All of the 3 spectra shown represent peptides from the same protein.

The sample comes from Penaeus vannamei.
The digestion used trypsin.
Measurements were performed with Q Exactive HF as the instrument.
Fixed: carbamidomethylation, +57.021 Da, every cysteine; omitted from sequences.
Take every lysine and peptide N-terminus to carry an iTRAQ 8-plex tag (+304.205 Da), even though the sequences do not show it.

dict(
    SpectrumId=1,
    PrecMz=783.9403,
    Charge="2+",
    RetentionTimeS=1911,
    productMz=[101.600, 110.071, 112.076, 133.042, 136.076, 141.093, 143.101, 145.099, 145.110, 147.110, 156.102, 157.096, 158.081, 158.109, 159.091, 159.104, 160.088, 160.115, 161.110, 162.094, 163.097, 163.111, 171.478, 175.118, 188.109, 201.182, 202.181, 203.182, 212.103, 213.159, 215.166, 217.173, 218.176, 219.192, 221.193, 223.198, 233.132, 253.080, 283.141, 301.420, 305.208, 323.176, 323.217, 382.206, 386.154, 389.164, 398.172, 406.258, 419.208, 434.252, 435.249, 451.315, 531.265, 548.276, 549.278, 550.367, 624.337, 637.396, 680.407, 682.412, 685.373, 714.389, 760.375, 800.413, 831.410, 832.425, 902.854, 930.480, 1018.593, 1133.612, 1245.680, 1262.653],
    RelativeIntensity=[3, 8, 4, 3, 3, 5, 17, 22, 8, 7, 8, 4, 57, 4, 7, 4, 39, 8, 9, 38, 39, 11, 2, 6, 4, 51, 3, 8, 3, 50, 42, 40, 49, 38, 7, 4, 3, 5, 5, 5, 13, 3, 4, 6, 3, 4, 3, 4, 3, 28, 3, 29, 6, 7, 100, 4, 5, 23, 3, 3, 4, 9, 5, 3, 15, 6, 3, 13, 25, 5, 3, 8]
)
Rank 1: EDPNAVWK
ID confidence: 95%
Matched peaks: b2 549.28, y1 451.32, b1 434.25, y6 1018.59, y2 637.40, b5 831.41, b6 930.48, intact tag 305.21, imm W 159.09, b2-H2O 531.27, internal PNAV 382.21, b4 760.38, y7 1133.61, internal PNA 283.14, a1 406.26

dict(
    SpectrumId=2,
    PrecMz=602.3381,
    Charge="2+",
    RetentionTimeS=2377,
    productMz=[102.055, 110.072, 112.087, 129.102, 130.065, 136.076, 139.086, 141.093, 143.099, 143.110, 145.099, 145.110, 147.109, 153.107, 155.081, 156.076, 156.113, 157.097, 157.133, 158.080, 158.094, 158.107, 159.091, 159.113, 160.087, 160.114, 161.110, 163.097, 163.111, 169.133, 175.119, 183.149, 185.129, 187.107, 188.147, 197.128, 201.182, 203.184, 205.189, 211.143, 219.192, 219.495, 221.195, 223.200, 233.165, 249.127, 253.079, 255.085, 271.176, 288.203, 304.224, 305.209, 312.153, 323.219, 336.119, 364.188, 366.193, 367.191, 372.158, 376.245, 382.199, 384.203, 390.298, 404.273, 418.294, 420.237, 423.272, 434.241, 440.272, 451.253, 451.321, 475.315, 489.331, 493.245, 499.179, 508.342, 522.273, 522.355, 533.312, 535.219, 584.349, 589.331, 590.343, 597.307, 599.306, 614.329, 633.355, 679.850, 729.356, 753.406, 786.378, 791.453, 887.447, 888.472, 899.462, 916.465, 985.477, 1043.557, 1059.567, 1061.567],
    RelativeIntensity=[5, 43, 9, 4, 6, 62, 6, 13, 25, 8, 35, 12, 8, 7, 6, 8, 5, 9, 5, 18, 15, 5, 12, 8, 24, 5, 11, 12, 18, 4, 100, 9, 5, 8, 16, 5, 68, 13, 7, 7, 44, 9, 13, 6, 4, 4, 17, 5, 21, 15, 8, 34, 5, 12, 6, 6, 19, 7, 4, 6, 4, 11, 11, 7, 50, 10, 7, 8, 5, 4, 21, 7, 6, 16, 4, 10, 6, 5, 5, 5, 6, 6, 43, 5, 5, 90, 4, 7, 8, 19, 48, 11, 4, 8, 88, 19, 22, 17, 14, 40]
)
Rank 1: IGDYYLR
ID confidence: 98%
Matched peaks: y1 175.12, y4 614.33, imm Y 136.08, b1 418.29, y6 786.38, b3 590.34, y2-NH3 271.18, b4 753.41, b5 916.47, y2 288.20, y1-NH3 158.09, a1 390.30, imm R-NH3 112.09, y3-NH3 434.24, a5 888.47, y5 729.36, b2 475.32, internal GDY 336.12, y4-NH3 597.31, internal GDYY 499.18

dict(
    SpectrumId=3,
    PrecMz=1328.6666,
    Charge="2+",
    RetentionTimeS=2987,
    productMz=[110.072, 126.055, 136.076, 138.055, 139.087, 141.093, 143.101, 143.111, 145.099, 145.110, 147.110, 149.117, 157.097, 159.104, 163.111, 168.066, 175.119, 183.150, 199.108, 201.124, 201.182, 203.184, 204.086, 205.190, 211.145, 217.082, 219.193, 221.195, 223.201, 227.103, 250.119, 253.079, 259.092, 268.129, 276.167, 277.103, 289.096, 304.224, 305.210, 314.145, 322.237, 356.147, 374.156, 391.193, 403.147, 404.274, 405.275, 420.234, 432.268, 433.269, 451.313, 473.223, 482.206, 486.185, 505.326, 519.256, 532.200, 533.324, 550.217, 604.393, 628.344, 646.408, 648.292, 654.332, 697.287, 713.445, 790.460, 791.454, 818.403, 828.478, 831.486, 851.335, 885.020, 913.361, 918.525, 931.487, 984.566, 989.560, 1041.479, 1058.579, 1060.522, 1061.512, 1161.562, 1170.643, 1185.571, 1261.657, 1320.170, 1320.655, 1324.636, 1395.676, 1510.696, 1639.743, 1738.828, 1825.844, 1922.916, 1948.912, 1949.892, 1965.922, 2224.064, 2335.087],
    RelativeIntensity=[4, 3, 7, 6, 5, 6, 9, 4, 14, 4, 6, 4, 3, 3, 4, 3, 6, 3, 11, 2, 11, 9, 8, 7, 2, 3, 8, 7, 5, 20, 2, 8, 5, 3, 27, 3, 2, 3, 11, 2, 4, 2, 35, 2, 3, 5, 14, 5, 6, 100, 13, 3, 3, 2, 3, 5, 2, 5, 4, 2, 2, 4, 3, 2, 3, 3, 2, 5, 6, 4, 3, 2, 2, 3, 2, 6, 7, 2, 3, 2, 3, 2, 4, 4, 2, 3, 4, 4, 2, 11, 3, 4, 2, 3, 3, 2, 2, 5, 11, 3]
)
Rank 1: QPSTLSVEDAYTELGLEQDTR
ID confidence: 99%
Matched peaks: b1 433.27, y2 276.17, a1 405.28, y20 2224.06, y12 1395.68, imm Y 136.08, y1 175.12, y8 931.49, y7 818.40, y4 519.26, y14 1639.74, y10 1161.56, precursor-NH3++ 1320.17, y16 1825.84, y13 1510.70, b5 831.49, y5 648.29, b9 1261.66, y9 1060.52, y11 1324.64, b6 918.53, y3 391.19, y15 1738.83

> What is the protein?
DnaJ-like protein subfamily C member 13 (C7M84_023836, A0A423U2R8).